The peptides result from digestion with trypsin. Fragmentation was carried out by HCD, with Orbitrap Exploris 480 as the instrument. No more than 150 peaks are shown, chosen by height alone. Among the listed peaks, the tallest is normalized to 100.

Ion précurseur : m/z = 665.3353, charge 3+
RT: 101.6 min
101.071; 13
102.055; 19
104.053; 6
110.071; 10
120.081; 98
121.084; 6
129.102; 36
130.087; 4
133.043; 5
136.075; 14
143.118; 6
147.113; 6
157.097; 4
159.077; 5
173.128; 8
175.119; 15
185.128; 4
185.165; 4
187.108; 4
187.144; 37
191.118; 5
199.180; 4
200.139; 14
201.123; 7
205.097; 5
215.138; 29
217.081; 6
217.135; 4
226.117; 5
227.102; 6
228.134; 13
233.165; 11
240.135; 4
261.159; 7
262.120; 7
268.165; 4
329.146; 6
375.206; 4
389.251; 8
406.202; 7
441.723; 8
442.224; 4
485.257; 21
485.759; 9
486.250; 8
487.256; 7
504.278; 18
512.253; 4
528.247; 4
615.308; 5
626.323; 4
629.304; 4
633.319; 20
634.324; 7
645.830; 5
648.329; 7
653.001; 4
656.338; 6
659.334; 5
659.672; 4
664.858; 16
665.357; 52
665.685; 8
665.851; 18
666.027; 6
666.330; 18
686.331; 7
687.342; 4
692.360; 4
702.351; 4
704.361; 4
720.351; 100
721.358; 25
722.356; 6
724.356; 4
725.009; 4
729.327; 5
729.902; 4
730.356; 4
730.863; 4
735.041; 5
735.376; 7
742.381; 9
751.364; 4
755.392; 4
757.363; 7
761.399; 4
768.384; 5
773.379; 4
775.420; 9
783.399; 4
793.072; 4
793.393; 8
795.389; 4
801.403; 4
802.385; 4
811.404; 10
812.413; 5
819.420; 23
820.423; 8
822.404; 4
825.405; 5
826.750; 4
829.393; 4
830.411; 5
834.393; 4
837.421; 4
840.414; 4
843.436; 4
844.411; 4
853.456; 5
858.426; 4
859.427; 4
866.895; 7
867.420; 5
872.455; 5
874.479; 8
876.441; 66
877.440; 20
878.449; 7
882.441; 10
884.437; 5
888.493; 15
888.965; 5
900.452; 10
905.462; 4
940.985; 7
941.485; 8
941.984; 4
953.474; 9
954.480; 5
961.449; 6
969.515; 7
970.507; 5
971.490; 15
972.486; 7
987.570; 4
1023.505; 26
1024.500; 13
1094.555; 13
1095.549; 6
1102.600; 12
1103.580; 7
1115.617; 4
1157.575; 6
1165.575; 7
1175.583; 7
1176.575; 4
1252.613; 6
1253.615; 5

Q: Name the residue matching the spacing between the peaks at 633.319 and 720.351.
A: Taking the difference yields 87.032, in agreement with serine (S), residue mass 87.032.

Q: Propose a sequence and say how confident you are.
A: TLMGPELSAAFGVSEDTLR (very strong, 99%)

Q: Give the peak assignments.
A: [(720.351, "y6"), (120.081, "Imm-F"), (876.441, "y8"), (187.144, "a2"), (129.102, "internal GV-CO"), (215.138, "b2"), (1023.505, "y9"), (721.358, "y6+i"), (819.420, "y7"), (877.440, "y8+i"), (633.319, "y5"), (102.055, "Imm-E"), (504.278, "y4"), (175.119, "y1"), (971.490, "b10"), (1024.500, "y9+i"), (1094.555, "y10"), (882.441, "b9-H2O"), (811.404, "b8-H2O"), (900.452, "b9"), (742.381, "b7"), (953.474, "b10-H2O"), (820.423, "y7+i"), (389.251, "y3"), (173.128, "internal LS-CO"), (1175.583, "b12"), (878.449, "y8+2i"), (201.123, "internal LS"), (972.486, "b10+i"), (1165.575, "y11"), (634.324, "y5+i"), (121.084, "Imm-F+i"), (1157.575, "b12-H2O"), (104.053, "Imm-M"), (1252.613, "y12"), (217.081, "internal SE"), (722.356, "y6+2i"), (1095.549, "y10+i"), (227.102, "internal PE"), (659.334, "precursor-H2O³⁺"), (1253.615, "y12+i"), (812.413, "b8-H2O+i"), (954.480, "b10-H2O+i"), (159.077, "internal SA"), (872.455, "a9"), (205.097, "internal FG"), (615.308, "y5-H2O"), (187.108, "internal VS"), (157.097, "internal GV"), (512.253, "y9²⁺"), (629.304, "b6"), (659.672, "precursor-H2O³⁺+i"), (858.426, "y8-H2O"), (702.351, "y6-H2O"), (859.427, "y8-H2O+i"), (802.385, "y7-NH3"), (801.403, "y7-H2O")]

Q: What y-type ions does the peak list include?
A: y1, y3, y4, y5, y6, y7, y8, y9, y10, y11 and y12.

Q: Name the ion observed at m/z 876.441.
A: The peak at m/z 876.441 is y8: the last 8 residues (GVSEDTLR), charge 1+.